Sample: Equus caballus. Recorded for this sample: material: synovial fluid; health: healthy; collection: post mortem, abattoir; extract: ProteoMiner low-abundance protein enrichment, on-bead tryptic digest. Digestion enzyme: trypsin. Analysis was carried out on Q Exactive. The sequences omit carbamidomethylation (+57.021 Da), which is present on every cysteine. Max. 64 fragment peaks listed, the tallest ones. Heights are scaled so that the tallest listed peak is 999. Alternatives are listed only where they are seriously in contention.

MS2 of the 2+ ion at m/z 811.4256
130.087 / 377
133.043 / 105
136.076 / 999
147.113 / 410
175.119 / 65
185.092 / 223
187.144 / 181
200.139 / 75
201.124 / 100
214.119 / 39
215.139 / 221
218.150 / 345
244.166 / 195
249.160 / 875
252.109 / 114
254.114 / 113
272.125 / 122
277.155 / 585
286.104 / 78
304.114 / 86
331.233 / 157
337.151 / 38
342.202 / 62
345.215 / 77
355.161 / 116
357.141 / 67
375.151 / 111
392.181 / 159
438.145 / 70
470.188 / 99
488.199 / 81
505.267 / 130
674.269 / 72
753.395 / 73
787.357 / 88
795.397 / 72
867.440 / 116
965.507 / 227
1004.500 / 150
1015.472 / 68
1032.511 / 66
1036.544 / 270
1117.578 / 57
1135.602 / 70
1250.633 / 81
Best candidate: LYLDIHNYCVLAK
Posterior probability: 0.99
Molecular formula: C75H116N18O20S; Monoisotopic mass: 1620.8334 Da; Organism: Equus caballus; Precursor neutral mass: 1620.837 Da; Order taken from the database: L1-Y2, L3-D4, C9-V10
Fragment assignments:
130.09 y(1)-NH3
133.04 immonium C(cam)
136.08 immonium Y
147.11 y(1)
200.14 y(2)-H2O
201.12 y(2)-NH3
218.15 y(2)
249.16 a(2)
252.11 int(HN)
277.16 b(2)
331.23 y(3)
342.20 int(LDI)
392.18 int(YLD)
438.15 int(NYC)
505.27 b(4)
753.40 y(6)
867.44 y(7)
1004.50 y(8)
1032.51 b(8)
1117.58 y(9)